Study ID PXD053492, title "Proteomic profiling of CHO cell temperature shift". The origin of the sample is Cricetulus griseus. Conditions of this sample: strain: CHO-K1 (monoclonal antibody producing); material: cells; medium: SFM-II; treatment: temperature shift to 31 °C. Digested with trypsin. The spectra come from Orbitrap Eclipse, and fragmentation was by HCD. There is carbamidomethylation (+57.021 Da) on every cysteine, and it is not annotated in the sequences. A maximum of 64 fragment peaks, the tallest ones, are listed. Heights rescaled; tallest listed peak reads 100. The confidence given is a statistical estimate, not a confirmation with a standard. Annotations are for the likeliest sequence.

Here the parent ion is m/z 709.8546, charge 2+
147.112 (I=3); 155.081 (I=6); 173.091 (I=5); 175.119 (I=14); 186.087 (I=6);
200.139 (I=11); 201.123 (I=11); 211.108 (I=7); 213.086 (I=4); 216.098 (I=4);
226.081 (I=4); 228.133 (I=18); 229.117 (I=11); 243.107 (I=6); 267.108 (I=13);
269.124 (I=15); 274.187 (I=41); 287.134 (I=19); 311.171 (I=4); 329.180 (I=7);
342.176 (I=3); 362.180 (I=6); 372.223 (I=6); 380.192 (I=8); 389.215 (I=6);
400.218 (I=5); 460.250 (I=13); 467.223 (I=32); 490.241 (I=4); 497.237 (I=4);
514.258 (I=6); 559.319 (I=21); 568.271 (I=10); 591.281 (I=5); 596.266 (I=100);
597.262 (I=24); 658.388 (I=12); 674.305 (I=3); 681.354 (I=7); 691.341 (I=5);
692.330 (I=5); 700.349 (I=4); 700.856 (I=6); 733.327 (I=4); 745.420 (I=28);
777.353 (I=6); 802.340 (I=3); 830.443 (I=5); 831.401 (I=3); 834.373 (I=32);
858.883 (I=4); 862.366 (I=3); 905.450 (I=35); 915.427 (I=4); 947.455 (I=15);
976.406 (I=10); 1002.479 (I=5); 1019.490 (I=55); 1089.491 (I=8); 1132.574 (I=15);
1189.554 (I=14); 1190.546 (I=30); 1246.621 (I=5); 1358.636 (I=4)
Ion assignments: 155.081 b2-H2O | 173.091 b2 | 175.119 y1 | 200.139 internal-NL-CO | 216.098 internal-TN | 228.133 internal-NL | 269.124 b3-H2O | 274.187 y2 | 287.134 b3 | 311.171 internal-TNL-H2O | 329.180 internal-TNL | 342.176 internal-NLN | 372.223 a4 | 389.215 y3 | 400.218 b4 | 460.250 y4 | 497.237 b5-NH3 | 514.258 b5 | 559.319 y5 | 658.388 y6 | 700.856 precursor-H2O++ | 745.420 y7 | 905.450 y8 | 1019.490 y9 | 1132.574 y10 | 1246.621 y11
Peptide: ATNLNCSVVADVR
Confidence: 0.99
Alternative assignments: none found
Modified residues: only the fixed ones
Chemical formula: C57H99N19O21S
Theoretical neutral mass: 1417.6984 Da
Intensity explained: 46%
Backbone bonds with an ion: 11 of 12
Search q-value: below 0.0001